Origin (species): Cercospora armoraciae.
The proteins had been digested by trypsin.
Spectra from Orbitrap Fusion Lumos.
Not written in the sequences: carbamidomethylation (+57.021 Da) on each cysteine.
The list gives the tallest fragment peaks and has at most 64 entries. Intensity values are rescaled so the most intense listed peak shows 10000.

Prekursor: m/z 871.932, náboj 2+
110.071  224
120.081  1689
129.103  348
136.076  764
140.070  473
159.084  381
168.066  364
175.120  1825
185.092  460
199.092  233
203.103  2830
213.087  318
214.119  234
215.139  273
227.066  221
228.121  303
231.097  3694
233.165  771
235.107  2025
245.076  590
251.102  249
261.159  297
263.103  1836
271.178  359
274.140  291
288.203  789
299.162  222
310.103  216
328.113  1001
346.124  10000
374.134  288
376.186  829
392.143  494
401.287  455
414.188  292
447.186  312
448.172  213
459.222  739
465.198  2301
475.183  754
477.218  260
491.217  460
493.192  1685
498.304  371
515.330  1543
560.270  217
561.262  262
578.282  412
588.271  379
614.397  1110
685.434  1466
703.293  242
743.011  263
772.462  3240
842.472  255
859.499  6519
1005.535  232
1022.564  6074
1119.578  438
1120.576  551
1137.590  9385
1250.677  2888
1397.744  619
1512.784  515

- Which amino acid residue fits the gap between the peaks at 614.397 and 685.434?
  Delta = 71.037; match: alanine (A) (residue mass 71.037).

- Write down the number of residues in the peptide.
  15 amino acid residues.

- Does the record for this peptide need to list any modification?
  No reportable modification.

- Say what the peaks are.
  y1 +R	175.12
y2 +I	288.20
y3 +I	401.29
y4 +N	515.33
y5 +V	614.40
y6 +A	685.43
y7 +S	772.46
y8 +S	859.50
y9 +Y	1022.56
y10 +D	1137.59
y11 +I	1250.68
y12 +F	1397.74
b2 +TE	231.10
b3 +D	346.12
b4 +F	493.19
y2-NH3	271.18
y4-NH3	498.30
y8-NH3	842.47
y9-NH3	1005.54
y10-H2O	1119.58
b2-H2O	213.09
b3-H2O	328.11
b4-H2O	475.18
b5-H2O	588.27
b6-H2O	703.29
a2	203.10
a4	465.20
internal VN	214.12
internal ED-H2O	227.07
internal FI-CO	233.17
internal DF-CO	235.11
internal ED	245.08
internal YS	251.10
internal FI	261.16
internal DF	263.10
internal EDF-H2O	374.13
internal DFI	376.19
internal EDF	392.14
internal DFID	491.22
immonium F	120.08
immonium Y	136.08
y10-H2O iso1	1120.58

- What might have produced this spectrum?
  TEDFIDYSSAVNIIR (secure, 99%)

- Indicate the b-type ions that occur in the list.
  b2, b3 and b4.

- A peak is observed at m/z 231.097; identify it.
  At m/z 231.097: b2, corresponding to the first 2 residues (TE), charge 1+.

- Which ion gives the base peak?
  The peak at m/z 346.124 is assigned to b3, which represents the first 3 residues (TED), charge 1+.